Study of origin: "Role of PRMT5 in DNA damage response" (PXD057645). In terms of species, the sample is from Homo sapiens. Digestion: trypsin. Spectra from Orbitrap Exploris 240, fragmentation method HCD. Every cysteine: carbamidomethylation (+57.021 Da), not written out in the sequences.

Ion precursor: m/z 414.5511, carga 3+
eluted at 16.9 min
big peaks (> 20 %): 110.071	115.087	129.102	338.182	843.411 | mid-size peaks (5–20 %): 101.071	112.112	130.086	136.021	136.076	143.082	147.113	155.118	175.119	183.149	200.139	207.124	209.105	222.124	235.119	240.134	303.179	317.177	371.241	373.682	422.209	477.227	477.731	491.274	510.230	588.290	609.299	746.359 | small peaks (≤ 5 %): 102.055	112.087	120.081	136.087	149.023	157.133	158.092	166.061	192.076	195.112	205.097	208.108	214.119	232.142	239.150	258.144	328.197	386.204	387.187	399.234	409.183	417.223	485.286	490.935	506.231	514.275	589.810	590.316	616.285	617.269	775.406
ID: AAKQPHVGDYR [almost certain, 99%]
Modified residues: none
Elemental formula: C54H84N18O16
Monoisotopic mass: 1240.6313 Da
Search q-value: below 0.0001
Protein: Proteasome activator complex subunit 1 (PSME1, Q06323)
Protein positions: 188-198
Taxon: Homo sapiens
Observed mass: 1240.631 Da
Assignments: 175.119 y1, 338.182 y2, 510.230 y4, 609.299 y5, 746.359 y6, 373.682 y6++, 843.411 y7, 422.209 y7++, 143.082 b2, 399.234 b4, 317.177 b6++, 158.092 y1-NH3, 240.134 b5-NH3++, 115.087 a2, 371.241 a4, 200.139 AK internal, 207.124 PH-CO internal, 235.119 PH internal, 328.197 AKQ internal, 409.183 HVGD internal, 491.274 KQPH internal, 101.071 imm(Q), 110.071 imm(H), 112.087 imm(R-NH3), 136.076 imm(Y)